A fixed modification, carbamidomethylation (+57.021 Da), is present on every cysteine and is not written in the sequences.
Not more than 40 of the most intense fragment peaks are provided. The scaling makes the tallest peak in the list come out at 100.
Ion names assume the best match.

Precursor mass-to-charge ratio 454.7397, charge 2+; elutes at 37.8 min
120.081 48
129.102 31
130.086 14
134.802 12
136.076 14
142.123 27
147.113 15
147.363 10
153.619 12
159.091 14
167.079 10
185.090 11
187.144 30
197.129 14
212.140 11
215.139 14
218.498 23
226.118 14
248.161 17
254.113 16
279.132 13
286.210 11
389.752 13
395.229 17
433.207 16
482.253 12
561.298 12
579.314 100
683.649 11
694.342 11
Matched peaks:
* 120.081 = immonium F
* 129.102 = y1-H2O
* 130.086 = y1-NH3
* 147.113 = y1
* 185.090 = int(PS)
* 187.144 = a2
* 197.129 = b2-H2O
* 215.139 = b2
* 248.161 = y2
* 395.229 = y3
* 433.207 = int(PSFT)
* 561.298 = y5-H2O
* 579.314 = y5
* 694.342 = y6
Sequence: ITDPSFTK, 0.99
Formula: C41H65N9O14 | Calculated monoisotopic mass: 907.4651 Da | Intensity explained: 61% | Taxon: Aspergillus fumigatus | Neutral mass: 907.465 Da

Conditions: Organism: Aspergillus fumigatus CEA10. Sample details: strain: CEA10; extract: SDS buffer extract. The digestion used trypsin. For these measurements the instrument was Q Exactive HF.